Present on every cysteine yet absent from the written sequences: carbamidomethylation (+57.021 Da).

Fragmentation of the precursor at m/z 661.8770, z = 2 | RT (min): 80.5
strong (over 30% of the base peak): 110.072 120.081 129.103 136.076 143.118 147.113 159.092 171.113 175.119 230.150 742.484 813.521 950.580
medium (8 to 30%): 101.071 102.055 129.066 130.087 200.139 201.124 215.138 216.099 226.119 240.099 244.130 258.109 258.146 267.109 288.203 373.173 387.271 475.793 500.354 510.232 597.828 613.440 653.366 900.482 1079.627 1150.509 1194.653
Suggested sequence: KDEHAELIVLR
Posterior probability: 99%
Other possibilities: none close
Mass error: +3.1 ppm
Intensity explained: 47%
Cleavages seen: 10 of 10
Protein: Sialidase-2 (NEU2, Q9Y3R4)
Residues: 45-55
Species: Homo sapiens
Order not shown by the fragments: none
Assigned peaks: 175.119 (y1 +R), 288.203 (y2 +L), 387.271 (y3 +V), 500.354 (y4 +I), 613.440 (y5 +L), 742.484 (y6 +E), 813.521 (y7 +A), 950.580 (y8 +H), 475.793 (y8 2+), 1079.627 (y9 +E), 1194.653 (y10 +D), 597.828 (y10 2+), 244.130 (b2 +KD), 373.173 (b3 +E), 510.232 (b4 +H), 226.119 (b2-H2O), 653.366 (p-NH3 2+), 267.109 (internal EH), 102.055 (E immonium), 110.072 (H immonium)

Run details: Source organism: Homo sapiens. Experimental condition: material: skin stratum corneum (tape strip); clinical group: actinic keratosis lesion. Proteins were cut into peptides with trypsin. MS2 spectra: HCD, acquired on Q Exactive.